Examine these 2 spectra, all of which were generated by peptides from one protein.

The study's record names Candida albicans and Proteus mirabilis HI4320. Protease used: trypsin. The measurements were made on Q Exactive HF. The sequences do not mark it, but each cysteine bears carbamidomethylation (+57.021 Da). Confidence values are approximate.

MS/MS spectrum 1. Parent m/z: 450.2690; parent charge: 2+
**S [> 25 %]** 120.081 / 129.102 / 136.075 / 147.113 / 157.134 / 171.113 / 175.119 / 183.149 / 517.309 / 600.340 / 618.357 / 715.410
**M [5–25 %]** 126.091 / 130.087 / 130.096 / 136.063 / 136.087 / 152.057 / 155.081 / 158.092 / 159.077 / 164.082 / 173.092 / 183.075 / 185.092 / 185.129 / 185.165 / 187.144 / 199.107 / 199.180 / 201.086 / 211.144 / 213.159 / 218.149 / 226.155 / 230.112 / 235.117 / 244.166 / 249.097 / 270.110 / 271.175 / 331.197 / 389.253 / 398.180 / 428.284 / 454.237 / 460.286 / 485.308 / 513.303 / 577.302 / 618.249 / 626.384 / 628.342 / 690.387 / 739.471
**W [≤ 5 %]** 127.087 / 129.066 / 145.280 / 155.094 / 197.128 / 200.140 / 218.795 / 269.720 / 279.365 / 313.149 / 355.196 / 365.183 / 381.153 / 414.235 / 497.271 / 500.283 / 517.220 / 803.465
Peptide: AIPTGATLR
Estimated confidence: near certain, 99%
Ions assigned:
a2	157.134
y1-NH3	158.092
y1	175.119
b2	185.129
int(TGA)	230.112
y2-NH3	271.175
y3	389.253
y4	460.286
y5-NH3	500.283
y5	517.309
y6	618.357
y7	715.410

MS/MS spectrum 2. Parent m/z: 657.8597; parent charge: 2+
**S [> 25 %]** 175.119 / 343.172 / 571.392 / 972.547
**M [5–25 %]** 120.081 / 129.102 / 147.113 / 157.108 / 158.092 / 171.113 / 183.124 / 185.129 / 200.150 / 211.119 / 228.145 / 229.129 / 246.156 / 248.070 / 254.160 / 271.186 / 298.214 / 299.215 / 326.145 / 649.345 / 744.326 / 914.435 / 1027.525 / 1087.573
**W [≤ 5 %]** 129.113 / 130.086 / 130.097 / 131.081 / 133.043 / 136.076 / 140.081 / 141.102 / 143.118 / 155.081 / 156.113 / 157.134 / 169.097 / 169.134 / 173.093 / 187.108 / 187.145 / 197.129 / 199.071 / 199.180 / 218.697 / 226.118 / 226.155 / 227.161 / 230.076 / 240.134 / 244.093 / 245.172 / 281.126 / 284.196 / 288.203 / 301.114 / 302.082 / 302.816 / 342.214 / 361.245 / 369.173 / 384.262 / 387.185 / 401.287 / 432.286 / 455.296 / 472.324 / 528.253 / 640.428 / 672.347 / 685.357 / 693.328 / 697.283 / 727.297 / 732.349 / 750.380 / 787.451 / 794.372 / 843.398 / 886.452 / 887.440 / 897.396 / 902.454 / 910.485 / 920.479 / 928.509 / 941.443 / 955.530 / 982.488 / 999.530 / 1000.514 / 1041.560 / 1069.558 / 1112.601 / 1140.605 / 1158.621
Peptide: RAN[Deamidated]GQTDVAIIR
Estimated confidence: near certain, 99%
Ions assigned:
a1	129.113
int(VA-CO)	143.118
y1-H2O	157.108
int(AI-CO)	157.134
y1-NH3	158.092
int(VA)	171.113
y1	175.119
int(AI)	185.129
a2	200.150
b2-NH3	211.119
b2	228.145
int(AN[Deamidated]G)	244.093
int(VAI)	284.196
y2	288.203
int(AII)	298.214
int(N[Deamidated]GQ)	301.114
b3-NH3	326.145
b3	343.172
y3-NH3	384.262
int(TDVA)	387.185
y3	401.287
y4-NH3	455.296
y4	472.324
b5	528.253
y5	571.392
parent-NH3(2+)	649.345
b7-NH3	727.297
b7	744.326
b8	843.398
b9	914.435
y9	972.547
b10	1027.525
y10-H2O	1069.558
y10	1087.573
a11	1112.601
b11	1140.605
y11	1158.621

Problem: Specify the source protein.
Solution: 2-oxoglutarate dehydrogenase E1 component (sucA, B4ESQ9, Proteus mirabilis).

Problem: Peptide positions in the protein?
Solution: RANGQTDVAIIR (834-845), AIPTGATLR (893-901).

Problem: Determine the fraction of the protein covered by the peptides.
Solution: 21 of 934 residues; coverage 2%.